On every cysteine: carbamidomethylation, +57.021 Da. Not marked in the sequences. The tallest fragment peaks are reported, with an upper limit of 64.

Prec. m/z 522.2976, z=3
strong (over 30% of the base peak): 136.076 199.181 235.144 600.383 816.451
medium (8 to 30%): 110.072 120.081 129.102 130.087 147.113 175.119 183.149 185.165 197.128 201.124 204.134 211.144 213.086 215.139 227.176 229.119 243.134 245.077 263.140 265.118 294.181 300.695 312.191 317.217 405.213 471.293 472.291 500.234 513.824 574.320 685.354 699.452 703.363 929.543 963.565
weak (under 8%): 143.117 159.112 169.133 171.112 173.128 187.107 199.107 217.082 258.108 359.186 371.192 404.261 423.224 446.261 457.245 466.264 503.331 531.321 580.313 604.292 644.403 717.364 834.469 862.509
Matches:
1. YVEPITYVPVTRK | 99%
Modifications: none | Formula: C74H117N17O20 | Intensity explained: 44% | Cleavages seen: 8 of 12 | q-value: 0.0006 | Protein: Aspartic protease 4 (asp-4, Q21966) | Species: Caenorhabditis elegans | Stretches of unproven order: Y1-V2, E3-I5, T11-R12
Fragment annotation: {"y1-H2O+": 129.102, "y1-NH3+": 130.087, "immonium Y": 136.076, "y1+": 147.113, "a2+": 235.144, "b2+": 263.140, "internal-PIT-H2O": 294.181, "y5++": 300.695, "internal-PIT": 312.191, "y3+": 404.261, "y4+": 503.331, "internal-PITYV": 574.320, "y5+": 600.383, "b6-H2O+": 685.354, "y6+": 699.452, "b6+": 703.363, "y7+": 862.509, "y8+": 963.565}

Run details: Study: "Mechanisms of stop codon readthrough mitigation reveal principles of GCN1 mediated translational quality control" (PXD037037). Organisms in this study: Caenorhabditis elegans and Homo sapiens. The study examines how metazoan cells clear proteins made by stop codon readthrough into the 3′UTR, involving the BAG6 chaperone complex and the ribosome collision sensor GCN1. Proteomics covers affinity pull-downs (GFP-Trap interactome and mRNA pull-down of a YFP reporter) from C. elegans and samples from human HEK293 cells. Digested with trypsin. Instrument: Q Exactive HF, HCD.